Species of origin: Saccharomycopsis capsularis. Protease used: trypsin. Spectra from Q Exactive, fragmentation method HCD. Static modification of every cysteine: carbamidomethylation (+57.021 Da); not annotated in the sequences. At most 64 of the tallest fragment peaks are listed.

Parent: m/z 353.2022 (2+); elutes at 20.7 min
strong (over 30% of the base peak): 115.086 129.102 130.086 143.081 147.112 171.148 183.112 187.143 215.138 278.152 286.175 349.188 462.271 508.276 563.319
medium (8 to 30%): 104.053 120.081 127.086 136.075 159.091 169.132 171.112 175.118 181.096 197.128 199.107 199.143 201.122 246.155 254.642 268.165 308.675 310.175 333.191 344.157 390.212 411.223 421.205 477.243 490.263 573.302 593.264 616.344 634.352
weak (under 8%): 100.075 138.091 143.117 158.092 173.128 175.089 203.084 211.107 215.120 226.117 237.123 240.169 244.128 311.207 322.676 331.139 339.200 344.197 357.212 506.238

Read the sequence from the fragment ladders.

Precursor m/z = 353.2022, charge = 2+, neutral mass = 704.390 Da.

Here is the y series, read from the C-terminus and starting from water plus a proton (19.018):
y1 147.112: +128.094 = K
y2 278.152: +131.040 = M
y3 349.188: +71.036 = A
y4 462.271: +113.083 = L/I
y5 563.319: +101.048 = T
y6 634.352: +71.033 = A
Remainder from the last y ion to MH+: 71.05 = A

From a start of one proton (1.007), the b ions read from the N-terminal end:
b2 143.081: +142.074 = tentatively A + A
b3 244.128: +101.047 = T
b4 357.212: +113.084 = L/I
From the end of the b ladder to the whole peptide (MH+, less water): 330.17 = an open gap

The peptide that matches is AATLAMK, with a calculated mass of 704.389 Da. The mass differences alone cannot distinguish L from I.

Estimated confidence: almost certain, 99%
Assigned peaks: 147.112 y1, 278.152 y2, 349.188 y3, 462.271 y4, 563.319 y5, 634.352 y6, 143.081 b2, 244.128 b3, 357.212 b4, 129.102 y1-H2O, 130.086 y1-NH3, 616.344 y6-H2O, 308.675 y6-H2O++, 226.117 b3-H2O, 339.200 b4-H2O, 115.086 a2, 344.197 p-H2O++, 175.089 AM-CO internal, 187.143 TL-CO internal, 197.128 TL-H2O internal, 203.084 AM internal, 215.138 TL internal, 268.165 ATL-H2O internal, 286.175 ATL internal, 104.053 immonium M